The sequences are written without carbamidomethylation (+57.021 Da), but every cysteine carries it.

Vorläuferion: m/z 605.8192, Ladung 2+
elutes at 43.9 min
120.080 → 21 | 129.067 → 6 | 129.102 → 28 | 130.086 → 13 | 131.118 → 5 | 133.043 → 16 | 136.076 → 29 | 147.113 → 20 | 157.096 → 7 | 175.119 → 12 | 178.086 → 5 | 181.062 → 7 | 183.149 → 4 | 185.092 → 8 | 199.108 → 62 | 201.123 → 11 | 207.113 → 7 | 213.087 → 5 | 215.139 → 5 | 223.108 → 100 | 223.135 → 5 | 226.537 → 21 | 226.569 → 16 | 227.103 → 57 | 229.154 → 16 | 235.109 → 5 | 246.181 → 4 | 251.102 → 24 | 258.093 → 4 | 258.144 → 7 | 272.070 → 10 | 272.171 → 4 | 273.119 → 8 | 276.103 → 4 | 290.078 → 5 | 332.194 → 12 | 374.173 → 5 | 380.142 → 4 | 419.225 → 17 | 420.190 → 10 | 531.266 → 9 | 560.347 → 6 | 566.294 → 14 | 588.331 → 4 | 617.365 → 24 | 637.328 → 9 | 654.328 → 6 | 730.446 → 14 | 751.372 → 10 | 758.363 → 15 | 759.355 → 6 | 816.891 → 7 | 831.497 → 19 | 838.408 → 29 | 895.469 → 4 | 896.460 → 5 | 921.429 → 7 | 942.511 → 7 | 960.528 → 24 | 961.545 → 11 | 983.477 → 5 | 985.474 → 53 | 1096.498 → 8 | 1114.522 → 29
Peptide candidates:
1. SYETLGSQVVK [firm]
PTMs: none
Precursor mass error: -0.2 ppm
Matched intensity: 37%
Backbone bonds with an ion: 7 of 10
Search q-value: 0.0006
Organism: Fervidobacterium changbaicum
Neutral mass: 1209.624 Da
Cleavage: one end was not made by the enzyme
Annotated peaks:
- y1-H2O+, 129.102
- y1-NH3+, 130.086
- immonium Y, 136.076
- y1+, 147.113
- a2+, 223.108
- y2-NH3+, 229.154
- y2+, 246.181
- b2+, 251.102
- int(LGS), 258.144
- int(GSQ), 273.119
- b3+, 380.142
- y5+, 560.347
- y6+, 617.365
- y7+, 730.446
- y8+, 831.497
- y9-H2O+, 942.511
- y9+, 960.528

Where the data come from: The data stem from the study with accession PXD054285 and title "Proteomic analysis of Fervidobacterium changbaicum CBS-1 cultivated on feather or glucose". Sample organism: Fervidobacterium changbaicum. Digest: trypsin. For these measurements the instrument was Orbitrap Exploris 480.